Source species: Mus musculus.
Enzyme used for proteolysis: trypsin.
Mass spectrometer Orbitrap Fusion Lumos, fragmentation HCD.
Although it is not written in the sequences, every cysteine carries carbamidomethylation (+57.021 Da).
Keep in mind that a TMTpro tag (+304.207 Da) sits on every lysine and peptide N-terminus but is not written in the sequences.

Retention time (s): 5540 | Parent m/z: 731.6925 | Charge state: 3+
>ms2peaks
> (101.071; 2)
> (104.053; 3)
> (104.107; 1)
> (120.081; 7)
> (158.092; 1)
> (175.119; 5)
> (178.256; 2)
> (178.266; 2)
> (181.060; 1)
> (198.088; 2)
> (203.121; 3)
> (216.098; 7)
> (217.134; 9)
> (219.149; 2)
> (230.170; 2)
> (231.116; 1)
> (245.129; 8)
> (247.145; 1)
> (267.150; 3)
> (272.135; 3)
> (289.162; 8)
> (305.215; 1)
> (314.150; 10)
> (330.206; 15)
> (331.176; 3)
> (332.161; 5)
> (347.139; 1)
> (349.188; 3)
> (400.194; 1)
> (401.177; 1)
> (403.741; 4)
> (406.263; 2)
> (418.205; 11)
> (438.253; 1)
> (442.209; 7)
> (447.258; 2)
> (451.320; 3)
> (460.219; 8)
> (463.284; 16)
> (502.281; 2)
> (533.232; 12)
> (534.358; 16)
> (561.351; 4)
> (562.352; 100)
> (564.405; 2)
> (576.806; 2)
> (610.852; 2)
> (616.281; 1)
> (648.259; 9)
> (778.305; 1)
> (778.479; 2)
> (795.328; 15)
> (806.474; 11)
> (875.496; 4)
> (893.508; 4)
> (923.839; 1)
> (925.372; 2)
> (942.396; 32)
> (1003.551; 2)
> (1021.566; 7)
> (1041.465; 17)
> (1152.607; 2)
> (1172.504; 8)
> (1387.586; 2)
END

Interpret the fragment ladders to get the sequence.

Precursor m/z 731.6925 at 3+ works out to 2192.056 Da neutral mass.

Start at 19.018 (water plus a proton) and follow the y series from the C-terminus:
y1 175.119: +156.101 = R
y2 289.162: +114.043 = N
y3 418.205: +129.043 = E
y4 533.232: +115.027 = D
y5 648.259: +115.027 = D
y6 795.328: +147.069 = F
y7 942.396: +147.068 = F
y8 1041.465: +99.069 = V
y9 1172.504: +131.039 = M
y11 1387.586: +215.082 = a mass that would fit N + T, or Q + S
From the last y ion to the whole peptide (MH+): 805.48 = a stretch that the mass alone does not identify

b series (read from the N-terminus; start 1.007, a proton):
b1 406.263: +405.256 = T with the terminal +304.21
b2 463.284: +57.021 = G
b3 562.352: +99.068 = V
b5 806.474: +244.122 = a mass that would fit F + P, or L/I + M
b6 893.508: +87.034 = S
b7 1021.566: +128.058 = Q
b8 1152.607: +131.041 = M

Sequence with mass gaps: TGV[244.122 Da]SQMVFFDDENR.

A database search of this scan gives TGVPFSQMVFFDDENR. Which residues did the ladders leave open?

The gap of 244.122 is PF, calculated 244.121.
Calculated mass 2192.053 Da; observed 2192.056 Da.

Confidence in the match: high, 99%
Interpreted peaks: 101.07 immonium Q; 104.05 immonium M; 120.08 immonium F; 158.09 y(1)-NH3; 175.12 y(1); 198.09 SQ-H2O internal; 203.12 MV-CO internal; 216.10 SQ internal; 217.13 PF-CO internal; 219.15 VF-CO internal; 231.12 MV internal; 245.13 PF internal; 247.15 VF internal; 272.14 y(2)-NH3; 289.16 y(2); 305.22 intact tag; 314.15 PFS-H2O internal; 332.16 PFS internal; 347.14 SQM internal; 400.19 y(3)-H2O; 401.18 y(3)-NH3; 406.26 b(1); 418.21 y(3); 460.22 PFSQ internal; 463.28 b(2); 533.23 y(4); 534.36 a(3); 562.35 b(3); 648.26 y(5); 778.31 y(6)-NH3; 778.48 a(5); 795.33 y(6); 806.47 b(5); 875.50 b(6)-H2O; 893.51 b(6); 925.37 y(7)-NH3; 942.40 y(7); 1003.55 b(7)-H2O; 1021.57 b(7); 1041.47 y(8); 1152.61 b(8); 1172.50 y(9); 1387.59 y(11)